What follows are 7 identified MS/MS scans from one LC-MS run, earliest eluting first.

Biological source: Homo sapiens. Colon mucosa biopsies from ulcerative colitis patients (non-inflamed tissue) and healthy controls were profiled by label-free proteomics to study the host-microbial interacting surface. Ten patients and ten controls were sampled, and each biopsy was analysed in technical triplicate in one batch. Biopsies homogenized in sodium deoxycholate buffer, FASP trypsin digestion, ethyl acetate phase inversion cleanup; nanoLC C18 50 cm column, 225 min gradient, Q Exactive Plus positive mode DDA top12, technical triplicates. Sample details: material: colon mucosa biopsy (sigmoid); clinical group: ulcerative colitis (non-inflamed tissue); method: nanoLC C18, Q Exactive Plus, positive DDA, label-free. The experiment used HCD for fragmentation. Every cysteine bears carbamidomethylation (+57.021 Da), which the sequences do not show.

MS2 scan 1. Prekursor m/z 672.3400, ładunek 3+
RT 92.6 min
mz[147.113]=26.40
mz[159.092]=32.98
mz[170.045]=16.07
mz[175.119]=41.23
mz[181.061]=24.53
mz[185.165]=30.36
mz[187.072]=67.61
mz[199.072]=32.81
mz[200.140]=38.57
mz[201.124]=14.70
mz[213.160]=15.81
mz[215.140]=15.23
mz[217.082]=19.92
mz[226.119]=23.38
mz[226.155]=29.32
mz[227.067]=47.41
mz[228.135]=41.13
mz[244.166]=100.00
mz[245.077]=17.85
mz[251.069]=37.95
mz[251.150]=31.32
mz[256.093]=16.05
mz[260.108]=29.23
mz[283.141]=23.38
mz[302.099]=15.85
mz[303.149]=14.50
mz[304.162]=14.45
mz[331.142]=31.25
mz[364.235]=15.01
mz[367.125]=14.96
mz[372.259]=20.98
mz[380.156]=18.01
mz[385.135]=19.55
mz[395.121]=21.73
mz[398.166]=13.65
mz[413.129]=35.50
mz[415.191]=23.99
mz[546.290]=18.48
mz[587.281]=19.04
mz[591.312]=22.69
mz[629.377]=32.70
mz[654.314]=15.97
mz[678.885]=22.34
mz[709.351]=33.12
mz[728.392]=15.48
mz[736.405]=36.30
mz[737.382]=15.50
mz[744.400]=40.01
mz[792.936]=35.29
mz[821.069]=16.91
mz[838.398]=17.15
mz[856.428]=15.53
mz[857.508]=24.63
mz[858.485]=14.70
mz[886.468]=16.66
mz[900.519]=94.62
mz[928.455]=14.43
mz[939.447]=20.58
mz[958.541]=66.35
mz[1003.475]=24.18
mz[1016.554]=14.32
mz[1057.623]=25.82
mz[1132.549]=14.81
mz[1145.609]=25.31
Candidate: EDGEIDGNKVTLDWAKPK, probability 99%
Protein: Nucleolin (NCL, P19338)
Peaks accounted for:
mz[147.113]=26.40 y1
mz[159.092]=32.98 imm. W
mz[170.045]=16.07 unassigned
mz[175.119]=41.23 unassigned
mz[181.061]=24.53 unassigned
mz[185.165]=30.36 unassigned
mz[187.072]=67.61 unassigned
mz[199.072]=32.81 unassigned
mz[200.140]=38.57 unassigned
mz[201.124]=14.70 unassigned
mz[213.160]=15.81 unassigned
mz[215.140]=15.23 unassigned
mz[217.082]=19.92 a2
mz[226.119]=23.38 unassigned
mz[226.155]=29.32 y2-H2O
mz[227.067]=47.41 b2-H2O
mz[228.135]=41.13 unassigned
mz[244.166]=100.00 y2
mz[245.077]=17.85 b2
mz[251.069]=37.95 unassigned
mz[251.150]=31.32 unassigned
mz[256.093]=16.05 unassigned
mz[260.108]=29.23 unassigned
mz[283.141]=23.38 unassigned
mz[302.099]=15.85 b3
mz[303.149]=14.50 unassigned
mz[304.162]=14.45 unassigned
mz[331.142]=31.25 unassigned
mz[364.235]=15.01 unassigned
mz[367.125]=14.96 unassigned
mz[372.259]=20.98 y3
mz[380.156]=18.01 unassigned
mz[385.135]=19.55 unassigned
mz[395.121]=21.73 unassigned
mz[398.166]=13.65 unassigned
mz[413.129]=35.50 b4-H2O
mz[415.191]=23.99 int DGNK
mz[546.290]=18.48 unassigned
mz[587.281]=19.04 unassigned
mz[591.312]=22.69 unassigned
mz[629.377]=32.70 y5
mz[654.314]=15.97 unassigned
mz[678.885]=22.34 y12++
mz[709.351]=33.12 unassigned
mz[728.392]=15.48 unassigned
mz[736.405]=36.30 y13++
mz[737.382]=15.50 unassigned
mz[744.400]=40.01 y6
mz[792.936]=35.29 y14++
mz[821.069]=16.91 unassigned
mz[838.398]=17.15 unassigned
mz[856.428]=15.53 unassigned
mz[857.508]=24.63 unassigned
mz[858.485]=14.70 unassigned
mz[886.468]=16.66 unassigned
mz[900.519]=94.62 unassigned
mz[928.455]=14.43 unassigned
mz[939.447]=20.58 unassigned
mz[958.541]=66.35 y8
mz[1003.475]=24.18 unassigned
mz[1016.554]=14.32 unassigned
mz[1057.623]=25.82 y9
mz[1132.549]=14.81 unassigned
mz[1145.609]=25.31 unassigned

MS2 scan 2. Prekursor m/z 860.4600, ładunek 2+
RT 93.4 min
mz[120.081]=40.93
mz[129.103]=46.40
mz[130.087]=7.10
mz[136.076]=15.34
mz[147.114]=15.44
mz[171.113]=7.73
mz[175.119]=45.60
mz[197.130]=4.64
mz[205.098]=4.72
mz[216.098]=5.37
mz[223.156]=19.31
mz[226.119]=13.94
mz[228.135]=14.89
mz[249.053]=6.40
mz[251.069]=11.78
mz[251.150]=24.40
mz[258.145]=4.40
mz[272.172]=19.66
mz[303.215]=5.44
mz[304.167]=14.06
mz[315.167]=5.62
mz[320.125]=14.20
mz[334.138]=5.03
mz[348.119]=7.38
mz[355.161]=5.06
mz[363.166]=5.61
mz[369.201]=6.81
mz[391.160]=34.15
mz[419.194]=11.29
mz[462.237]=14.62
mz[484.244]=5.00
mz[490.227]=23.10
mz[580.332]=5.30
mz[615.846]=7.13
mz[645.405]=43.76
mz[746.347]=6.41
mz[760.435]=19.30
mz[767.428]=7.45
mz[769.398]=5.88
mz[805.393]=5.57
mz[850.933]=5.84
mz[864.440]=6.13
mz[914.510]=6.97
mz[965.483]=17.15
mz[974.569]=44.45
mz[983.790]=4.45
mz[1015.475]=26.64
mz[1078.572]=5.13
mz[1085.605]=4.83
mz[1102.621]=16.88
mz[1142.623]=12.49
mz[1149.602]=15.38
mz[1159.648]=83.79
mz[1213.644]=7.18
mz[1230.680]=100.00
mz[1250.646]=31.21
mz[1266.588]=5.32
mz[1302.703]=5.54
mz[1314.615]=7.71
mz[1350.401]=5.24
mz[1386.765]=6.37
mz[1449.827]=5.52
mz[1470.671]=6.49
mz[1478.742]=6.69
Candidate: ADFGVAGQLTDTQIKR, probability 99%
Peaks accounted for:
mz[120.081]=40.93 imm. F
mz[129.103]=46.40 unassigned
mz[130.087]=7.10 unassigned
mz[136.076]=15.34 unassigned
mz[147.114]=15.44 unassigned
mz[171.113]=7.73 int VA
mz[175.119]=45.60 y1
mz[197.130]=4.64 unassigned
mz[205.098]=4.72 int FG
mz[216.098]=5.37 unassigned
mz[223.156]=19.31 unassigned
mz[226.119]=13.94 unassigned
mz[228.135]=14.89 int GVA
mz[249.053]=6.40 unassigned
mz[251.069]=11.78 unassigned
mz[251.150]=24.40 unassigned
mz[258.145]=4.40 unassigned
mz[272.172]=19.66 unassigned
mz[303.215]=5.44 y2
mz[304.167]=14.06 int FGV
mz[315.167]=5.62 unassigned
mz[320.125]=14.20 int DFG
mz[334.138]=5.03 b3
mz[348.119]=7.38 unassigned
mz[355.161]=5.06 unassigned
mz[363.166]=5.61 a4
mz[369.201]=6.81 unassigned
mz[391.160]=34.15 b4
mz[419.194]=11.29 int DFGV
mz[462.237]=14.62 a5
mz[484.244]=5.00 unassigned
mz[490.227]=23.10 b5
mz[580.332]=5.30 y10++
mz[615.846]=7.13 y11++
mz[645.405]=43.76 y5
mz[746.347]=6.41 b8
mz[760.435]=19.30 y6
mz[767.428]=7.45 y14++
mz[769.398]=5.88 unassigned
mz[805.393]=5.57 unassigned
mz[850.933]=5.84 unassigned
mz[864.440]=6.13 unassigned
mz[914.510]=6.97 unassigned
mz[965.483]=17.15 unassigned
mz[974.569]=44.45 y8
mz[983.790]=4.45 unassigned
mz[1015.475]=26.64 unassigned
mz[1078.572]=5.13 unassigned
mz[1085.605]=4.83 y9-NH3
mz[1102.621]=16.88 y9
mz[1142.623]=12.49 y10-NH3
mz[1149.602]=15.38 unassigned
mz[1159.648]=83.79 y10
mz[1213.644]=7.18 y11-NH3
mz[1230.680]=100.00 y11
mz[1250.646]=31.21 unassigned
mz[1266.588]=5.32 unassigned
mz[1302.703]=5.54 unassigned
mz[1314.615]=7.71 unassigned
mz[1350.401]=5.24 unassigned
mz[1386.765]=6.37 y13
mz[1449.827]=5.52 unassigned
mz[1470.671]=6.49 unassigned
mz[1478.742]=6.69 unassigned

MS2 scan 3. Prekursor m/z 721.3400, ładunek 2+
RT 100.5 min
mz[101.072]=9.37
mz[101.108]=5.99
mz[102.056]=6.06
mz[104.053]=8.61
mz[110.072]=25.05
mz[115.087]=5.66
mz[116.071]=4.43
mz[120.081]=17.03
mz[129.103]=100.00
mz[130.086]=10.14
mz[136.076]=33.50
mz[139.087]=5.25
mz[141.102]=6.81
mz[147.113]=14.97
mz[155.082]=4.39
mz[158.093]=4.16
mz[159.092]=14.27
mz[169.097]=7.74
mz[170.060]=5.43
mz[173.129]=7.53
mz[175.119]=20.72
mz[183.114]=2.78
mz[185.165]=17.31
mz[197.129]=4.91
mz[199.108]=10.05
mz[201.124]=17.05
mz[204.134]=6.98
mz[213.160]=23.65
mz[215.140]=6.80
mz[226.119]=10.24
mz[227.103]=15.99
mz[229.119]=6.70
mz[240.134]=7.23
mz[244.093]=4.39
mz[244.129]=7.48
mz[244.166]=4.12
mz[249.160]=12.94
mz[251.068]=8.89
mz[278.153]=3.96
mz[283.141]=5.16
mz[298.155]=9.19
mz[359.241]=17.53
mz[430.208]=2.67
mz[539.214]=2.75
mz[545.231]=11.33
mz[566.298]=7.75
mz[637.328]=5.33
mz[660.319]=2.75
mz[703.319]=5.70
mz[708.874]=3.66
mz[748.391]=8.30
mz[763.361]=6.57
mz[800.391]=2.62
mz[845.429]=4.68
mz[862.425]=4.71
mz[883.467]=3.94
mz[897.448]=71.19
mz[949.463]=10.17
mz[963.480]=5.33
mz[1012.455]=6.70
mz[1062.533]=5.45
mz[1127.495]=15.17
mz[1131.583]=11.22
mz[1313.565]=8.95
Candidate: KWDDPYYDIAR, probability 99%
Protein: Rho GTPase-activating protein 1 (ARHGAP1, Q07960)
Peaks accounted for:
mz[101.072]=9.37 unassigned
mz[101.108]=5.99 a1
mz[102.056]=6.06 unassigned
mz[104.053]=8.61 unassigned
mz[110.072]=25.05 unassigned
mz[115.087]=5.66 unassigned
mz[116.071]=4.43 unassigned
mz[120.081]=17.03 unassigned
mz[129.103]=100.00 unassigned
mz[130.086]=10.14 unassigned
mz[136.076]=33.50 imm. Y
mz[139.087]=5.25 unassigned
mz[141.102]=6.81 unassigned
mz[147.113]=14.97 unassigned
mz[155.082]=4.39 unassigned
mz[158.093]=4.16 y1-NH3
mz[159.092]=14.27 imm. W
mz[169.097]=7.74 unassigned
mz[170.060]=5.43 unassigned
mz[173.129]=7.53 unassigned
mz[175.119]=20.72 y1
mz[183.114]=2.78 unassigned
mz[185.165]=17.31 unassigned
mz[197.129]=4.91 unassigned
mz[199.108]=10.05 unassigned
mz[201.124]=17.05 unassigned
mz[204.134]=6.98 unassigned
mz[213.160]=23.65 unassigned
mz[215.140]=6.80 unassigned
mz[226.119]=10.24 unassigned
mz[227.103]=15.99 unassigned
mz[229.119]=6.70 unassigned
mz[240.134]=7.23 unassigned
mz[244.093]=4.39 unassigned
mz[244.129]=7.48 unassigned
mz[244.166]=4.12 unassigned
mz[249.160]=12.94 unassigned
mz[251.068]=8.89 unassigned
mz[278.153]=3.96 unassigned
mz[283.141]=5.16 unassigned
mz[298.155]=9.19 b2-NH3
mz[359.241]=17.53 y3
mz[430.208]=2.67 b3
mz[539.214]=2.75 int DPYY
mz[545.231]=11.33 b4
mz[566.298]=7.75 unassigned
mz[637.328]=5.33 y5
mz[660.319]=2.75 unassigned
mz[703.319]=5.70 unassigned
mz[708.874]=3.66 unassigned
mz[748.391]=8.30 unassigned
mz[763.361]=6.57 unassigned
mz[800.391]=2.62 y6
mz[845.429]=4.68 unassigned
mz[862.425]=4.71 unassigned
mz[883.467]=3.94 unassigned
mz[897.448]=71.19 y7
mz[949.463]=10.17 unassigned
mz[963.480]=5.33 unassigned
mz[1012.455]=6.70 y8
mz[1062.533]=5.45 unassigned
mz[1127.495]=15.17 y9
mz[1131.583]=11.22 unassigned
mz[1313.565]=8.95 y10

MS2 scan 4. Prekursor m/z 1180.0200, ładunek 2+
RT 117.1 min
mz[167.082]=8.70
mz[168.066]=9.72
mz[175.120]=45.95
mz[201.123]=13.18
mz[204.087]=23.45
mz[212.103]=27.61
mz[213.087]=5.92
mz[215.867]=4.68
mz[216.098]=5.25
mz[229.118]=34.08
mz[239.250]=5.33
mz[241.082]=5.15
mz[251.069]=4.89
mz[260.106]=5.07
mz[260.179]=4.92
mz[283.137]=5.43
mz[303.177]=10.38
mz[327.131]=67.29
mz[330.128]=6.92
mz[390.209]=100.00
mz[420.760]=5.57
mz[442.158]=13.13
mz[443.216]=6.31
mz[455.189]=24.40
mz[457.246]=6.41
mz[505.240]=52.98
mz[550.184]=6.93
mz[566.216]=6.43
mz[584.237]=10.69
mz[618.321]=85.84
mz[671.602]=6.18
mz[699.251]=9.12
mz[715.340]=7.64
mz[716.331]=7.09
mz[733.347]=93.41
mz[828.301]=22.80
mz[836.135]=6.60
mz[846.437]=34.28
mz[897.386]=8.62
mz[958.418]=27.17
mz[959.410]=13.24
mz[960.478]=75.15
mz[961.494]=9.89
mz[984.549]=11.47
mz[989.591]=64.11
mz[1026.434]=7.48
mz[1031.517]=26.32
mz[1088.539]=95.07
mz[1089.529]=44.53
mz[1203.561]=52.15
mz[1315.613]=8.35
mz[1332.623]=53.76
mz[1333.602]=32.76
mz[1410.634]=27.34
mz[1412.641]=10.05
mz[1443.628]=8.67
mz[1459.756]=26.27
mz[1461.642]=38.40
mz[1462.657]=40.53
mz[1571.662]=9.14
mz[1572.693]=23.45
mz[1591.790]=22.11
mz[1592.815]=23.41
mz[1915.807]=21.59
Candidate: LDVDPNDQEEDGANIDLDSQR isolated at M+1, probability 90%
Protein: 26S proteasome regulatory subunit 6A (PSMC3, P17980)
Peaks accounted for:
mz[167.082]=8.70 unassigned
mz[168.066]=9.72 unassigned
mz[175.120]=45.95 y1
mz[201.123]=13.18 a2
mz[204.087]=23.45 unassigned
mz[212.103]=27.61 int PN
mz[213.087]=5.92 int DP
mz[215.867]=4.68 unassigned
mz[216.098]=5.25 int SQ
mz[229.118]=34.08 b2
mz[239.250]=5.33 unassigned
mz[241.082]=5.15 unassigned
mz[251.069]=4.89 unassigned
mz[260.106]=5.07 unassigned
mz[260.179]=4.92 unassigned
mz[283.137]=5.43 unassigned
mz[303.177]=10.38 y2
mz[327.131]=67.29 int DPN
mz[330.128]=6.92 int DVD
mz[390.209]=100.00 y3
mz[420.760]=5.57 unassigned
mz[442.158]=13.13 int DPND
mz[443.216]=6.31 b4
mz[455.189]=24.40 int PNDQ
mz[457.246]=6.41 unassigned
mz[505.240]=52.98 y4
mz[550.184]=6.93 unassigned
mz[566.216]=6.43 unassigned
mz[584.237]=10.69 unassigned
mz[618.321]=85.84 y5
mz[671.602]=6.18 unassigned
mz[699.251]=9.12 unassigned
mz[715.340]=7.64 y6-H2O
mz[716.331]=7.09 y6-NH3
mz[733.347]=93.41 y6
mz[828.301]=22.80 unassigned
mz[836.135]=6.60 unassigned
mz[846.437]=34.28 y7
mz[897.386]=8.62 b8
mz[958.418]=27.17 y17++
mz[959.410]=13.24 unassigned
mz[960.478]=75.15 y8
mz[961.494]=9.89 unassigned
mz[984.549]=11.47 unassigned
mz[989.591]=64.11 unassigned
mz[1026.434]=7.48 b9
mz[1031.517]=26.32 y9
mz[1088.539]=95.07 y10
mz[1089.529]=44.53 unassigned
mz[1203.561]=52.15 y11
mz[1315.613]=8.35 unassigned
mz[1332.623]=53.76 y12
mz[1333.602]=32.76 unassigned
mz[1410.634]=27.34 unassigned
mz[1412.641]=10.05 unassigned
mz[1443.628]=8.67 y13-H2O
mz[1459.756]=26.27 unassigned
mz[1461.642]=38.40 y13
mz[1462.657]=40.53 y13 isotope
mz[1571.662]=9.14 y14-H2O
mz[1572.693]=23.45 y14-NH3
mz[1591.790]=22.11 unassigned
mz[1592.815]=23.41 unassigned
mz[1915.807]=21.59 y17

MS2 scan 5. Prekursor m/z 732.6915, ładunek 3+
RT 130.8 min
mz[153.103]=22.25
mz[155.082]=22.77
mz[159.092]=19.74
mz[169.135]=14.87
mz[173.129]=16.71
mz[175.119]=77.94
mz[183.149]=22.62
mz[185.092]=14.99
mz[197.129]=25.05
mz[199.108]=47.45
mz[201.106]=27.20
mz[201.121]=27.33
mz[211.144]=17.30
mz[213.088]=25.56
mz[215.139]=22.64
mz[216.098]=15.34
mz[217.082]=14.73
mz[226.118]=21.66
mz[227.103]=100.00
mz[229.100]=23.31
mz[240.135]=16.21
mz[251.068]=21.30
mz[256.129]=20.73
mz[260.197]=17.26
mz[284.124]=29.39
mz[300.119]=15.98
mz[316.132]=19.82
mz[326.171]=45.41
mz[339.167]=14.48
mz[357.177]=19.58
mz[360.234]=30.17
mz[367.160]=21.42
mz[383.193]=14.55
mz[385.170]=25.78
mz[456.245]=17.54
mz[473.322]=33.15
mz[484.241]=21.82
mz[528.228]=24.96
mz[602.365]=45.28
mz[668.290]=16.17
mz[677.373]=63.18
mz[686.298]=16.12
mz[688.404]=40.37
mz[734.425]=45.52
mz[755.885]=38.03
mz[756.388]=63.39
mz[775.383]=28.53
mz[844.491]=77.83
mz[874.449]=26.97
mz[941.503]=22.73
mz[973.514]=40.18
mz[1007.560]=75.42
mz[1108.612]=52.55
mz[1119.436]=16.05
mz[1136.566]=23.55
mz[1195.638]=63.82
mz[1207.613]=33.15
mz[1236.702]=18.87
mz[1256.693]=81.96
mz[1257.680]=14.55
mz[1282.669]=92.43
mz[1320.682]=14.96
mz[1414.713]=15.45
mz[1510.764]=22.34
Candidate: TGPEVSDPMSSTYIEELGKR, probability 98%
Protein: Calpastatin (CAST, P20810)
Peaks accounted for:
mz[153.103]=22.25 unassigned
mz[155.082]=22.77 unassigned
mz[159.092]=19.74 unassigned
mz[169.135]=14.87 unassigned
mz[173.129]=16.71 unassigned
mz[175.119]=77.94 y1
mz[183.149]=22.62 unassigned
mz[185.092]=14.99 unassigned
mz[197.129]=25.05 unassigned
mz[199.108]=47.45 unassigned
mz[201.106]=27.20 unassigned
mz[201.121]=27.33 unassigned
mz[211.144]=17.30 unassigned
mz[213.088]=25.56 unassigned
mz[215.139]=22.64 unassigned
mz[216.098]=15.34 unassigned
mz[217.082]=14.73 unassigned
mz[226.118]=21.66 unassigned
mz[227.103]=100.00 unassigned
mz[229.100]=23.31 unassigned
mz[240.135]=16.21 unassigned
mz[251.068]=21.30 unassigned
mz[256.129]=20.73 b3
mz[260.197]=17.26 unassigned
mz[284.124]=29.39 int GPE
mz[300.119]=15.98 int SDP
mz[316.132]=19.82 int PMS
mz[326.171]=45.41 int PEV
mz[339.167]=14.48 unassigned
mz[357.177]=19.58 a4
mz[360.234]=30.17 y3
mz[367.160]=21.42 b4-H2O
mz[383.193]=14.55 int GPEV
mz[385.170]=25.78 b4
mz[456.245]=17.54 a5
mz[473.322]=33.15 y4
mz[484.241]=21.82 b5
mz[528.228]=24.96 int PEVSD
mz[602.365]=45.28 y5
mz[668.290]=16.17 b7-H2O
mz[677.373]=63.18 unassigned
mz[686.298]=16.12 b7
mz[688.404]=40.37 unassigned
mz[734.425]=45.52 unassigned
mz[755.885]=38.03 y13++
mz[756.388]=63.39 y13++ isotope
mz[775.383]=28.53 unassigned
mz[844.491]=77.83 y7
mz[874.449]=26.97 unassigned
mz[941.503]=22.73 unassigned
mz[973.514]=40.18 unassigned
mz[1007.560]=75.42 y8
mz[1108.612]=52.55 y9
mz[1119.436]=16.05 unassigned
mz[1136.566]=23.55 unassigned
mz[1195.638]=63.82 y10
mz[1207.613]=33.15 unassigned
mz[1236.702]=18.87 unassigned
mz[1256.693]=81.96 unassigned
mz[1257.680]=14.55 unassigned
mz[1282.669]=92.43 y11
mz[1320.682]=14.96 unassigned
mz[1414.713]=15.45 unassigned
mz[1510.764]=22.34 y13

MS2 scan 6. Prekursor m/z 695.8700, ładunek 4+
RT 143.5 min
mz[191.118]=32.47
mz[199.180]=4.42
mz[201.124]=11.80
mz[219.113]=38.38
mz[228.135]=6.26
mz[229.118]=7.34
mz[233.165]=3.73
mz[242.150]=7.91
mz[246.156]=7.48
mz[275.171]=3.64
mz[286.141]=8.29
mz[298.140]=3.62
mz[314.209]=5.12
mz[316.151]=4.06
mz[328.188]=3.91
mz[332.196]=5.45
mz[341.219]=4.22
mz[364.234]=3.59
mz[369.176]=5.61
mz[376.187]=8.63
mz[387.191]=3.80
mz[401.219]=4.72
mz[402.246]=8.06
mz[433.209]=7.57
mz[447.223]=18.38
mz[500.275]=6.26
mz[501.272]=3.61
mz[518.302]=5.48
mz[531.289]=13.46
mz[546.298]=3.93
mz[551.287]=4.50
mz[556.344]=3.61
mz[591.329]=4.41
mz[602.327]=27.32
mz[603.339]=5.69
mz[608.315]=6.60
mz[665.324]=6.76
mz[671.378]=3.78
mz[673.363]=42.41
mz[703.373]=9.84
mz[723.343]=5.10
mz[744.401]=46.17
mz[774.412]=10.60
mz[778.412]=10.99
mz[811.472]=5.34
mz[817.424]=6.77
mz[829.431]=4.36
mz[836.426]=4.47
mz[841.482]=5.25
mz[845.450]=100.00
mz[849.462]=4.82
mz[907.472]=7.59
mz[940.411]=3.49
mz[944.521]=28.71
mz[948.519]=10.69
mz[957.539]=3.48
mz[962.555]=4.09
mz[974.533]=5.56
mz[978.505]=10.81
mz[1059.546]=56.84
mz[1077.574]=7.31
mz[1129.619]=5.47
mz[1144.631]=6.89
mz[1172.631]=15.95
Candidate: [+43.0058]-SKLNYLDILMRAFIDVTAAAENIR, probability 85% / SK[+43.0058]LNYLDILMRAFIDVTAAAENIR, probability 5%
Protein: Integrin alpha-6 (ITGA6, P23229)
Peaks accounted for (top candidate):
mz[191.118]=32.47 int AF-CO
mz[199.180]=4.42 unassigned
mz[201.124]=11.80 int VT
mz[219.113]=38.38 int AF
mz[228.135]=6.26 int LN
mz[229.118]=7.34 int LD
mz[233.165]=3.73 unassigned
mz[242.150]=7.91 unassigned
mz[246.156]=7.48 unassigned
mz[275.171]=3.64 unassigned
mz[286.141]=8.29 unassigned
mz[298.140]=3.62 int DVT-H2O
mz[314.209]=5.12 unassigned
mz[316.151]=4.06 int DVT
mz[328.188]=3.91 int IDV
mz[332.196]=5.45 int AFI
mz[341.219]=4.22 unassigned
mz[364.234]=3.59 unassigned
mz[369.176]=5.61 unassigned
mz[376.187]=8.63 int FID
mz[387.191]=3.80 int DVTA
mz[401.219]=4.72 unassigned
mz[402.246]=8.06 y3
mz[433.209]=7.57 unassigned
mz[447.223]=18.38 int AFID
mz[500.275]=6.26 unassigned
mz[501.272]=3.61 unassigned
mz[518.302]=5.48 unassigned
mz[531.289]=13.46 y4
mz[546.298]=3.93 unassigned
mz[551.287]=4.50 unassigned
mz[556.344]=3.61 unassigned
mz[591.329]=4.41 unassigned
mz[602.327]=27.32 y5
mz[603.339]=5.69 unassigned
mz[608.315]=6.60 unassigned
mz[665.324]=6.76 unassigned
mz[671.378]=3.78 unassigned
mz[673.363]=42.41 y6
mz[703.373]=9.84 b18+++
mz[723.343]=5.10 unassigned
mz[744.401]=46.17 y7
mz[774.412]=10.60 unassigned
mz[778.412]=10.99 unassigned
mz[811.472]=5.34 unassigned
mz[817.424]=6.77 unassigned
mz[829.431]=4.36 unassigned
mz[836.426]=4.47 unassigned
mz[841.482]=5.25 unassigned
mz[845.450]=100.00 y8
mz[849.462]=4.82 unassigned
mz[907.472]=7.59 unassigned
mz[940.411]=3.49 unassigned
mz[944.521]=28.71 y9
mz[948.519]=10.69 unassigned
mz[957.539]=3.48 unassigned
mz[962.555]=4.09 unassigned
mz[974.533]=5.56 unassigned
mz[978.505]=10.81 unassigned
mz[1059.546]=56.84 y10
mz[1077.574]=7.31 unassigned
mz[1129.619]=5.47 unassigned
mz[1144.631]=6.89 unassigned
mz[1172.631]=15.95 y11

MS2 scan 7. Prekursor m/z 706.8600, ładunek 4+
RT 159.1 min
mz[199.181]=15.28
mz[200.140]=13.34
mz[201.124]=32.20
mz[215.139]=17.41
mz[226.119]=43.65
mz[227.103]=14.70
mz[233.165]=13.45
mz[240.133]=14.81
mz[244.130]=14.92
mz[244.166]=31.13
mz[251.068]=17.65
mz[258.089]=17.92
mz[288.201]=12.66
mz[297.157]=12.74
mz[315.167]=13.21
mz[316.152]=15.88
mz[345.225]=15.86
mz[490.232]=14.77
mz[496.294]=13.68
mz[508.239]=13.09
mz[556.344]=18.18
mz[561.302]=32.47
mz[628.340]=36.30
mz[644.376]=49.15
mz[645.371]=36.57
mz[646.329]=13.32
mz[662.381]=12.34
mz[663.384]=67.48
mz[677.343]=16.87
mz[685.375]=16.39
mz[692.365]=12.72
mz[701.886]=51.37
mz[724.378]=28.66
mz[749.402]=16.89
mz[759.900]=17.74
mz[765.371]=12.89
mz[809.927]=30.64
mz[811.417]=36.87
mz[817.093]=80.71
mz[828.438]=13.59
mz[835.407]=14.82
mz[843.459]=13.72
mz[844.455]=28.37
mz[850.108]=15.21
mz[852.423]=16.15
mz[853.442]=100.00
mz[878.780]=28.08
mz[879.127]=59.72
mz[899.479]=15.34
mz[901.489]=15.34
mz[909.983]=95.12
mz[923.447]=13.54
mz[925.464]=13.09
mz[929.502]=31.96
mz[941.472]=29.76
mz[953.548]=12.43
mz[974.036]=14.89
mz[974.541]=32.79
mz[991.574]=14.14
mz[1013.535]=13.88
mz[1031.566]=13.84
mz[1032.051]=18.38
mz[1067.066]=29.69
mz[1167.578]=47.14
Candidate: [+43.0058]-M[+15.9949]SVSDLADKLSTDDLNSLIAHAHRR, probability 90%
Protein: MICOS complex subunit MIC60 (IMMT, Q16891)
Peaks accounted for:
mz[199.181]=15.28 unassigned
mz[200.140]=13.34 unassigned
mz[201.124]=32.20 unassigned
mz[215.139]=17.41 unassigned
mz[226.119]=43.65 unassigned
mz[227.103]=14.70 unassigned
mz[233.165]=13.45 unassigned
mz[240.133]=14.81 unassigned
mz[244.130]=14.92 unassigned
mz[244.166]=31.13 unassigned
mz[251.068]=17.65 unassigned
mz[258.089]=17.92 unassigned
mz[288.201]=12.66 unassigned
mz[297.157]=12.74 unassigned
mz[315.167]=13.21 int ADK
mz[316.152]=15.88 int SDL
mz[345.225]=15.86 unassigned
mz[490.232]=14.77 unassigned
mz[496.294]=13.68 unassigned
mz[508.239]=13.09 unassigned
mz[556.344]=18.18 unassigned
mz[561.302]=32.47 unassigned
mz[628.340]=36.30 unassigned
mz[644.376]=49.15 y11++
mz[645.371]=36.57 unassigned
mz[646.329]=13.32 unassigned
mz[662.381]=12.34 unassigned
mz[663.384]=67.48 unassigned
mz[677.343]=16.87 unassigned
mz[685.375]=16.39 unassigned
mz[692.365]=12.72 unassigned
mz[701.886]=51.37 y12++
mz[724.378]=28.66 unassigned
mz[749.402]=16.89 y20+++
mz[759.900]=17.74 unassigned
mz[765.371]=12.89 unassigned
mz[809.927]=30.64 y14++
mz[811.417]=36.87 unassigned
mz[817.093]=80.71 unassigned
mz[828.438]=13.59 unassigned
mz[835.407]=14.82 unassigned
mz[843.459]=13.72 unassigned
mz[844.455]=28.37 unassigned
mz[850.108]=15.21 unassigned
mz[852.423]=16.15 unassigned
mz[853.442]=100.00 y15++
mz[878.780]=28.08 unassigned
mz[879.127]=59.72 unassigned
mz[899.479]=15.34 unassigned
mz[901.489]=15.34 unassigned
mz[909.983]=95.12 y16++
mz[923.447]=13.54 unassigned
mz[925.464]=13.09 unassigned
mz[929.502]=31.96 unassigned
mz[941.472]=29.76 unassigned
mz[953.548]=12.43 unassigned
mz[974.036]=14.89 y17++
mz[974.541]=32.79 y17++ isotope
mz[991.574]=14.14 unassigned
mz[1013.535]=13.88 unassigned
mz[1031.566]=13.84 unassigned
mz[1032.051]=18.38 unassigned
mz[1067.066]=29.69 y19++
mz[1167.578]=47.14 unassigned